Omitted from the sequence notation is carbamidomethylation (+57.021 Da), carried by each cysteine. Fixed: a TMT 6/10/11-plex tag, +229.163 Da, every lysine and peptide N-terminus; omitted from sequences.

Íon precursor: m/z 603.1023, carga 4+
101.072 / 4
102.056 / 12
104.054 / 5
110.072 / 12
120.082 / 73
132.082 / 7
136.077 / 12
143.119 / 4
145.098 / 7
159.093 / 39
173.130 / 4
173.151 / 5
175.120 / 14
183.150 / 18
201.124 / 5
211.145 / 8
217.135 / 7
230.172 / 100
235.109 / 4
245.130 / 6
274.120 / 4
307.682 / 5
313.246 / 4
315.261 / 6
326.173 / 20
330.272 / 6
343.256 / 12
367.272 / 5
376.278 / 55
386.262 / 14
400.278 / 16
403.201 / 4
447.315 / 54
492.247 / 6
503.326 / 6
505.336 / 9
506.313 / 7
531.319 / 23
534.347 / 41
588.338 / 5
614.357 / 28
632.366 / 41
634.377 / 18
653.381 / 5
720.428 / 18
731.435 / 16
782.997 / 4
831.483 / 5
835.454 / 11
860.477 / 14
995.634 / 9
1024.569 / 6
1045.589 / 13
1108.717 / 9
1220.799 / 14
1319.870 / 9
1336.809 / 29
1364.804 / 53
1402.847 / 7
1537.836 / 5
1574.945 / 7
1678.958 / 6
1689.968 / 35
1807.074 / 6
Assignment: LGMTVEFKPIDWSAK, confident
Elemental formula: C104[13C]12H184N21[15N]3O28S; Intensity explained: 79%; Backbone bonds with an ion: 13 of 14; Taxon: Cupriavidus necator
Marked peaks:
376.278 → y1
447.315 → y2
534.347 → y3
720.428 → y4
835.454 → y5
1045.589 → y7
1402.847 → y8
1678.958 → y10
343.256 → b1
400.278 → b2
531.319 → b3
632.366 → b4
731.435 → b5
860.477 → b6
1364.804 → b8
1574.945 → b10
1689.968 → b11
614.357 → b4-H2O
315.261 → a1
503.326 → a3
1336.809 → a8
173.130 → int. TV-CO
183.150 → int. PI-CO
201.124 → int. TV
211.145 → int. PI
274.120 → int. WS
326.173 → int. PID
505.336 → int. FK
634.377 → int. EFK
102.056 → imm. E
104.054 → imm. M
120.082 → imm. F
159.093 → imm. W
230.172 → cleaved tag

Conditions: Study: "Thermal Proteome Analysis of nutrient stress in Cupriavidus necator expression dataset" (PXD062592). Sample organism: Cupriavidus necator H16. Sample details: strain: H16; material: cells. Peptides were generated by digestion with trypsin. Spectra were acquired on Q Exactive. Charge deconvolution was applied to those fragments whose charge was readable.